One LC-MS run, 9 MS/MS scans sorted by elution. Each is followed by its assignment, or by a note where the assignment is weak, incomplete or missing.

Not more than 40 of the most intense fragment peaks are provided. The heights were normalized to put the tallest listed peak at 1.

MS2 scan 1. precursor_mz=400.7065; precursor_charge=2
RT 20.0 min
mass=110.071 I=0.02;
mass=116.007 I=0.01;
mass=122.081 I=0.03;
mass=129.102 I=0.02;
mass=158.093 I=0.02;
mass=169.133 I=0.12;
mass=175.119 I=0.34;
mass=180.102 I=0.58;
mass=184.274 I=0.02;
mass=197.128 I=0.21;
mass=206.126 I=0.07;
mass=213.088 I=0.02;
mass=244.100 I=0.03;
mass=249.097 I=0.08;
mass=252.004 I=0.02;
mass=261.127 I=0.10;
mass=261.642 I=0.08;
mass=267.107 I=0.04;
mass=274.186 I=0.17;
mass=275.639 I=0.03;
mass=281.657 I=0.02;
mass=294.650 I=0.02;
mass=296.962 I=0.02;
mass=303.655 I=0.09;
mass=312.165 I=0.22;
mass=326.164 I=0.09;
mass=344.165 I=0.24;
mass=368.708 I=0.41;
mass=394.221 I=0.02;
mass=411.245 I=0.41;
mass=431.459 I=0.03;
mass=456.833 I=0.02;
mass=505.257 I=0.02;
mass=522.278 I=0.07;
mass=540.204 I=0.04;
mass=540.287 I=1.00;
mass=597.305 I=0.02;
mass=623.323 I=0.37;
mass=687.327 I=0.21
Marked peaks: imm. H = 110.071, y1-NH3 = 158.093, y1 = 175.119, b2-CH4SO = 197.128, int. EH-H2O = 249.097, b2 = 261.127, y4-H2O++ = 261.642, int. EH = 267.107, y2 = 274.186, y5-CH4SO++ = 312.165, y5++ = 344.165, p-CH4SO++ = 368.708, y3-NH3 = 394.221, y3 = 411.245, y4-H2O = 522.278, y4 = 540.287, y5-CH4SO = 623.323, y5 = 687.327
Call: LM[Oxidation]EHVR
Confidence in the match: 0.80
Close rivals: IM[Oxidation]EHVR (0.15)
Mass alone cannot separate the I and L versions.
Measured neutral mass: 799.398 Da

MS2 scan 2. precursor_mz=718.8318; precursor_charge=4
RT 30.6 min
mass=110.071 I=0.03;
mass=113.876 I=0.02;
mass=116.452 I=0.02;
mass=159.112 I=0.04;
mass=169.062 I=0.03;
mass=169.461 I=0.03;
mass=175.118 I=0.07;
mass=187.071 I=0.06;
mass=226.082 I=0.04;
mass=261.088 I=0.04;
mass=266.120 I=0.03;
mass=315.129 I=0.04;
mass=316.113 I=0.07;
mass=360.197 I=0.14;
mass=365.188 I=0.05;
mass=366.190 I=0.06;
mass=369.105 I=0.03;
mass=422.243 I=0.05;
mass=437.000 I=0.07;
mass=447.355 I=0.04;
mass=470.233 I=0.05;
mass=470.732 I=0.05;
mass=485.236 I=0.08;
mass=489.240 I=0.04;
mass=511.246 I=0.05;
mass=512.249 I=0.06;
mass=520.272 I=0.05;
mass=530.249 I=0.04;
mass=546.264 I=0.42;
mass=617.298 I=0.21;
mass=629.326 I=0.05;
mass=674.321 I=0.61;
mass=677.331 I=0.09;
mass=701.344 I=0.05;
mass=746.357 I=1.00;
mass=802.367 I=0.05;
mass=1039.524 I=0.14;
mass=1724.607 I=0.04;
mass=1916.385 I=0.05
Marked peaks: int. GE-H2O = 169.062, y1 = 175.118, int. GE = 187.071, int. ME = 261.088, int. QGE = 315.129, y3 = 360.197, b3-NH3 = 365.188, b8++ = 470.732, y4 = 489.240, int. PVQGE = 511.246, int. PVQGE isotope = 512.249, b9++ = 520.272, y5 = 546.264, y6 = 617.298, y7 = 674.321, b12++ = 677.331, b6 = 746.357, y8 = 802.367, b9 = 1039.524
Call: RPQYSNPPVQGEVMEGADNQGAGEQGR picked at isotope +1
Confidence in the match: 0.90
Close rivals: none
Chemical formula: C117H183N39O44S
Measured neutral mass: 2871.298 Da (M+1 peak)

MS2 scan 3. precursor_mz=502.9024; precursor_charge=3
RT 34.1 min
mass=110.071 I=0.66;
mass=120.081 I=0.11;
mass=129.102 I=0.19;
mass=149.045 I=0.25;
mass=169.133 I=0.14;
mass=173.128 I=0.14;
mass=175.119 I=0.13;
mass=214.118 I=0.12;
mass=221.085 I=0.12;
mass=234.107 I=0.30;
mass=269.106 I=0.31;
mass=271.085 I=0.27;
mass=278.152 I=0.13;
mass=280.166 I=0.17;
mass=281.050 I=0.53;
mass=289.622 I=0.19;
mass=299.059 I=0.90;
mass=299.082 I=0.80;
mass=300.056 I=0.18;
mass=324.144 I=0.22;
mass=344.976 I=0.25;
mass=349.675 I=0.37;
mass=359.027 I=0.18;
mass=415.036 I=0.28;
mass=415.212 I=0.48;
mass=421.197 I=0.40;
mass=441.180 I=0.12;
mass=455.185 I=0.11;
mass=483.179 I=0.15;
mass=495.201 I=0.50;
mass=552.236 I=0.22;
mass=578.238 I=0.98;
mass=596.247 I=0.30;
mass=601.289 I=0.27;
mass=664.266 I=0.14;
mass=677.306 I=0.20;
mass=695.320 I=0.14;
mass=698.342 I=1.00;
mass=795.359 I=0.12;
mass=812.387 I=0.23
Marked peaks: imm. H = 110.071, y1-H2O = 129.102, y2 = 278.152, y5++ = 349.675, y3 = 415.212, int. PWH = 421.197, int. WHM = 455.185, int. PWHM = 552.236, y4 = 601.289, y5 = 698.342
Call: HC[Carbamidomethyl]PVTVN[Deamidated]PWHMK
Confidence in the match: 0.85
Close rivals: none of these (0.15)
Chemical formula: C67H99N19O17S2
Measured neutral mass: 1505.685 Da

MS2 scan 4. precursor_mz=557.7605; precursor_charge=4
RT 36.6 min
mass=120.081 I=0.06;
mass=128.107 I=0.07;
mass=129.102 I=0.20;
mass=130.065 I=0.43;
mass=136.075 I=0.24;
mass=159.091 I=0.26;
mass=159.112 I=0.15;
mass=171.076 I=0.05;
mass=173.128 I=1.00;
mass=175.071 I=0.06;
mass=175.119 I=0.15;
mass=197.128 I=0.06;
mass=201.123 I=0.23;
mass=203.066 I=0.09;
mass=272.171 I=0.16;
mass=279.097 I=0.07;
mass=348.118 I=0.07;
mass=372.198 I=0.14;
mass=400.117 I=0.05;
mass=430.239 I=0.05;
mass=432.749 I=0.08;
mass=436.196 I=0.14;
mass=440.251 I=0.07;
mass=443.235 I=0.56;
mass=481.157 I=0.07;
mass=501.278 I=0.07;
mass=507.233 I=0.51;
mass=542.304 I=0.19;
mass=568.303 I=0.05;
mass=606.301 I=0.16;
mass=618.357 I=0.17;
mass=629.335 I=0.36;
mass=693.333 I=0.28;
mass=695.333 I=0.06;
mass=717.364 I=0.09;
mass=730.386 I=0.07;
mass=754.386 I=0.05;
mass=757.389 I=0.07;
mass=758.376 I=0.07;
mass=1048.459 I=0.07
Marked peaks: imm. Y = 136.075, imm. W = 159.091, a2 = 173.128, int. DS-CO = 175.071, y1 = 175.119, int. PV = 197.128, b2 = 201.123, int. DS = 203.066, int. YD = 279.097, y3-CH4SO = 372.198, y3 = 436.196, int. DPVK = 440.251, y4-CH4SO = 443.235, int. DSYD = 481.157, y4 = 507.233, y5-CH4SO = 542.304, y5 = 606.301, y6-CH4SO = 629.335, y6 = 693.333, y7-CH4SO = 730.386, int. PVKDQW = 754.386
Call: TVDSYDPVKDQWTSVANM[Oxidation]R
Confidence in the match: 0.90
Close rivals: none
Chemical formula: C95H146N26O34S
Measured neutral mass: 2227.013 Da

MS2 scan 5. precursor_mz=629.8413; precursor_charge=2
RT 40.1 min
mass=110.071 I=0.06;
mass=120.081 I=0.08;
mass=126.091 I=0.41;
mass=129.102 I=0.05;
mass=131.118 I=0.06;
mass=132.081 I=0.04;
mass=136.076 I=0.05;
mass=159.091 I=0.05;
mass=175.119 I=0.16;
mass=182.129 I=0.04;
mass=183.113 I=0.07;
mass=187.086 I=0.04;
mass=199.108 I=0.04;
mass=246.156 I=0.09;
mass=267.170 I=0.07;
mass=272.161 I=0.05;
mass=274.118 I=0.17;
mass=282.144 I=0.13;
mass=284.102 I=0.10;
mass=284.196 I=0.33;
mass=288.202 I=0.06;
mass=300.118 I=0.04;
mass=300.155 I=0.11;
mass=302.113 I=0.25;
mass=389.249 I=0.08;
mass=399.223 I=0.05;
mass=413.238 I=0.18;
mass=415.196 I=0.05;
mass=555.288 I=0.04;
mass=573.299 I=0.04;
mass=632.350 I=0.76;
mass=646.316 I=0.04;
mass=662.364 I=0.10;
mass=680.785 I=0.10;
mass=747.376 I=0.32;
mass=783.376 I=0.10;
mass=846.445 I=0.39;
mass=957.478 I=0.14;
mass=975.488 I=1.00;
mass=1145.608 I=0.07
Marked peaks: imm. W = 159.091, y1 = 175.119, b2-NH3 = 267.170, b2 = 284.196, y2 = 288.202, y3 = 389.249, b3 = 413.238, y5 = 632.350, y6 = 747.376, y7 = 846.445, y8-H2O = 957.478, y8 = 975.488
Call: [Acetyl]-IKEVDGWTLR
Confidence in the match: 0.98
Close rivals: none
Chemical formula: C57H91N15O17
Measured neutral mass: 1257.668 Da

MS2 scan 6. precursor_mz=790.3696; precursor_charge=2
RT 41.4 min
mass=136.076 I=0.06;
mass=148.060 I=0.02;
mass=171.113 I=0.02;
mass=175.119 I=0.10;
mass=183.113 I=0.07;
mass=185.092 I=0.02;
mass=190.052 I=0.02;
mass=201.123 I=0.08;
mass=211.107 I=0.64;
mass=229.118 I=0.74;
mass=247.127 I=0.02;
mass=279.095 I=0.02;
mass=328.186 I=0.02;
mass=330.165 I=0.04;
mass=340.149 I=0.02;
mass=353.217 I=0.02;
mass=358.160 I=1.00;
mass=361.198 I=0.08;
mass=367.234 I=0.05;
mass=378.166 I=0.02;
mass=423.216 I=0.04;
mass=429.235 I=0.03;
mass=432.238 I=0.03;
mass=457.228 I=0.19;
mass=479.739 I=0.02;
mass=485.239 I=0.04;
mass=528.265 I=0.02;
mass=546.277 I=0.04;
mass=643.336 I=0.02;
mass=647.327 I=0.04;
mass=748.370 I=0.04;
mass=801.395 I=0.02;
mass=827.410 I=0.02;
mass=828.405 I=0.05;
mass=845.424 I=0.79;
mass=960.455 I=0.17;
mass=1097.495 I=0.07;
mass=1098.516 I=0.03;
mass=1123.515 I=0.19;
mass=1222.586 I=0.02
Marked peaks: imm. Y = 136.076, y1 = 175.119, a2 = 201.123, b2-H2O = 211.107, b2 = 229.118, int. YD = 279.095, int. VEV = 328.186, a3 = 330.165, b3-H2O = 340.149, b3 = 358.160, y2 = 361.198, int. VYD = 378.166, y7++ = 423.216, a4 = 429.235, y3 = 432.238, b4 = 457.228, y4-H2O = 528.265, y4 = 546.277, y5 = 647.327, y6 = 748.370, y7-H2O = 827.410, y7-NH3 = 828.405, y7 = 845.424, y8 = 960.455, y9 = 1123.515, y10 = 1222.586
Call: [Acetyl]-SVEVYDPTTNAWR
Confidence in the match: 0.99
Close rivals: none
Chemical formula: C70H102N18O24
Measured neutral mass: 1578.725 Da

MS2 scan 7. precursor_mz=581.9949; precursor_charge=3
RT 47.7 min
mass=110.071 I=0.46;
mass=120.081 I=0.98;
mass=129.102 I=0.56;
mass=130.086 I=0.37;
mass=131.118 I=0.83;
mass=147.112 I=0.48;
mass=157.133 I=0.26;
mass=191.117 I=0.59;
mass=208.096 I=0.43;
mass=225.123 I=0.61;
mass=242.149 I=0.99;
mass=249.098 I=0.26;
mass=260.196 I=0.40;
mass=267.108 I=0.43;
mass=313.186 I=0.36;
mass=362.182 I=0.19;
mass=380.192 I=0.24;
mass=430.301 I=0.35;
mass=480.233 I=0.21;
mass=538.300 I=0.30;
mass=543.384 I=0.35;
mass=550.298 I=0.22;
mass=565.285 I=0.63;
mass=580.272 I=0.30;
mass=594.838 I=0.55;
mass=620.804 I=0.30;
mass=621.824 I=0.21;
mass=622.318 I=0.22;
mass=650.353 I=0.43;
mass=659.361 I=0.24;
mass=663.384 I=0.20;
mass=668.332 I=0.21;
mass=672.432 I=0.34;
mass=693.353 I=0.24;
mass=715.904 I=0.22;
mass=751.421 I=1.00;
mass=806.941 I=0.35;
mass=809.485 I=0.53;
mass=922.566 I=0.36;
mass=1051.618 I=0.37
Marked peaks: imm. H = 110.071, y1-H2O = 129.102, y1-NH3 = 130.086, y1 = 147.112, b2-NH3 = 225.123, b2 = 242.149, int. EH-H2O = 249.098, y2 = 260.196, int. EH = 267.108, b3 = 313.186, int. IEH-H2O = 362.182, int. IEH = 380.192, y4 = 430.301, y5 = 543.384, y10++ = 594.838, y11-H2O++ = 650.353, y11++ = 659.361, y6 = 672.432, y12++ = 715.904, y13++ = 751.421, y14-NH3++ = 806.941, y7 = 809.485, y8 = 922.566, y9 = 1051.618
Call: LQAIEHELHELGLLK picked at isotope +1
Confidence in the match: 0.90
Close rivals: none
Chemical formula: C79H131N21O23
Measured neutral mass: 1742.963 Da (M+1 peak)

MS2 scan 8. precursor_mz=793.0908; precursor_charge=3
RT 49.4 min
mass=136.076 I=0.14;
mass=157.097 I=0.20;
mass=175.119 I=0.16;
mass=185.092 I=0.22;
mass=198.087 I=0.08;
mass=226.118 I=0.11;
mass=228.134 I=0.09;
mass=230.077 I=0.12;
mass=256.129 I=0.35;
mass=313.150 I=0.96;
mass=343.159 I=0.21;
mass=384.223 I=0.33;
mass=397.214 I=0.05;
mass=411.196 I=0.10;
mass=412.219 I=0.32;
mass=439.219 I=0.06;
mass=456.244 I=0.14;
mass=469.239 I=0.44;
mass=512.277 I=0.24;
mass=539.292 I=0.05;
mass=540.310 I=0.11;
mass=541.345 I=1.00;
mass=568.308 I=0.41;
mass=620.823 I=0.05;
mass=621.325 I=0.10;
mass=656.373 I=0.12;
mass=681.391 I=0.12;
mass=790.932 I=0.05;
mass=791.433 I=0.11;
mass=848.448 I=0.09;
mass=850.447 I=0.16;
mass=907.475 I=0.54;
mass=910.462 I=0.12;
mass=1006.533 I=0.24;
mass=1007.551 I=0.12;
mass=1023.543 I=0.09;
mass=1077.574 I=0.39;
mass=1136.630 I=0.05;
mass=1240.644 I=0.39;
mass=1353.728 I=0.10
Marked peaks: imm. Y = 136.076, int. GV = 157.097, y1 = 175.119, int. LN = 228.134, int. GVLN = 384.223, y7++ = 397.214, y11++ = 539.292, y5 = 541.345, y12++ = 620.823, y6 = 656.373, y15++ = 790.932, y8 = 850.447, y9 = 907.475, b19-NH3++ = 910.462, y10 = 1006.533, y20-NH3++ = 1023.543, y11 = 1077.574, y12 = 1240.644, y13 = 1353.728
Call: [Acetyl]-SGAGVGVLNNLLYAVGGHDGPLVR
Confidence in the match: 0.90
Close rivals: none
Chemical formula: C105H169N31O32
Measured neutral mass: 2376.251 Da

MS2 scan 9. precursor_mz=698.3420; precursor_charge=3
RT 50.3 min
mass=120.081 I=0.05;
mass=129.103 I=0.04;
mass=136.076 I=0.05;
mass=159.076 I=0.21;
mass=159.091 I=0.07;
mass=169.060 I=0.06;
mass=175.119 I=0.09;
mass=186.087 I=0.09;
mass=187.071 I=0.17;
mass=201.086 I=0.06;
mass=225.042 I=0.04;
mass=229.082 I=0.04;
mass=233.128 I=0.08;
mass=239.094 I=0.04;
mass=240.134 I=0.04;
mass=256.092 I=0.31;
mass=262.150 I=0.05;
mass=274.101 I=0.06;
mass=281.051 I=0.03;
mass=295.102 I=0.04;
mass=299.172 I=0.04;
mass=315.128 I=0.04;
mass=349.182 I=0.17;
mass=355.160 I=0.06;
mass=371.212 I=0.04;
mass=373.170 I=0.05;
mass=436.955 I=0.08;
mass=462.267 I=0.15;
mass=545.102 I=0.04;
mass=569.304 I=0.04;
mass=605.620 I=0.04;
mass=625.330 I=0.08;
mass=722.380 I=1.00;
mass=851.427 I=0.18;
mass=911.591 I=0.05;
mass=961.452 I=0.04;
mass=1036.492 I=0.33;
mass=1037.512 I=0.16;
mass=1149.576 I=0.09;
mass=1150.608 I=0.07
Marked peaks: imm. Y = 136.076, a2 = 159.076, imm. W = 159.091, b2-H2O = 169.060, y1 = 175.119, int. GQ = 186.087, b2 = 187.071, int. AE = 201.086, b3-H2O = 256.092, y2 = 262.150, b3 = 274.101, int. LGQ = 299.172, int. GQE = 315.128, y3 = 349.182, b4-H2O = 355.160, b4 = 373.170, y4 = 462.267, y5 = 625.330, y6 = 722.380, y7 = 851.427, y9 = 1036.492, y10 = 1149.576
Call: DASVAEAWLLGQEPYLSSR picked at isotope +1
Confidence in the match: 0.80
Close rivals: DASVAEAWLLGQ[Deamidated]EPYLSSR (0.10)
The extra dalton could be deamidation or an isotope peak.
Measured neutral mass: 2092.004 Da (M+1 peak)

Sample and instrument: Organism(s): Homo sapiens. Protein digestion was performed with trypsin. Ions fragmented via HCD.